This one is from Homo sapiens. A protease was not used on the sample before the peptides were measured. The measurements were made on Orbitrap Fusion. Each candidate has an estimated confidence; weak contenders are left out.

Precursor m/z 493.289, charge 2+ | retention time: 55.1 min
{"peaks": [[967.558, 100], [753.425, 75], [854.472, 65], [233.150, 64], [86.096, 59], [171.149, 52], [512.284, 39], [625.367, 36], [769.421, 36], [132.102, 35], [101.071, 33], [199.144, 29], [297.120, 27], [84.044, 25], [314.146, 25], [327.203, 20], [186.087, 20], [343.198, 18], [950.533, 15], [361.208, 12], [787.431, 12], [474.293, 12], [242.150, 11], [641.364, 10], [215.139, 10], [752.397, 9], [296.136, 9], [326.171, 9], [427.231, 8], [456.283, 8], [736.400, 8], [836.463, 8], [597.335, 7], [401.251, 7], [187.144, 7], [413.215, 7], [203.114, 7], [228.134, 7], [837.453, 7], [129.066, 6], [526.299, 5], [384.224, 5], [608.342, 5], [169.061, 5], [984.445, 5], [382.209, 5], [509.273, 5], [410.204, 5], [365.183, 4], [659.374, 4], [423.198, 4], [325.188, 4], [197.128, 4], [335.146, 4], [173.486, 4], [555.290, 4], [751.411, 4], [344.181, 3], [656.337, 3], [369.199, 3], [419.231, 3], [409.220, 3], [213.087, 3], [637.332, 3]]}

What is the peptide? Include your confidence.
{"VVQGQIQTL": 0.99}

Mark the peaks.
132.102 y1 +L, 233.150 y2 +T, 361.208 y3 +Q, 474.293 y4 +I, 659.374 y6 +GQ, 787.431 y7 +Q, 199.144 b2 +VV, 327.203 b3 +Q, 384.224 b4 +G, 512.284 b5 +Q, 625.367 b6 +I, 753.425 b7 +Q, 854.472 b8 +T, 215.139 y2-H2O, 343.198 y3-H2O, 344.181 y3-NH3, 456.283 y4-H2O, 641.364 y6-H2O, 769.421 y7-H2O, 608.342 b6-NH3, 736.400 b7-NH3, 836.463 b8-H2O, 837.453 b8-NH3, 171.149 a2, 186.087 internal QG, 228.134 internal VQ, 242.150 internal QI, 314.146 internal QGQ, 413.215 internal VQGQ, 427.231 internal QGQI, 84.044 immonium Q-NH3, 86.096 immonium L/I, 101.071 immonium Q

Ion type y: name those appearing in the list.
y1, y2, y3, y4, y6 and y7.

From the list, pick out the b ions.
b2, b3, b4, b5, b6, b7 and b8.

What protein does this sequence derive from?
Nuclear transcription factor Y subunit gamma (NFYC, Q13952), residues 262 to 270.

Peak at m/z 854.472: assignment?
m/z 854.472, ion b8, the first 8 residues (VVQGQIQT), charge 1+.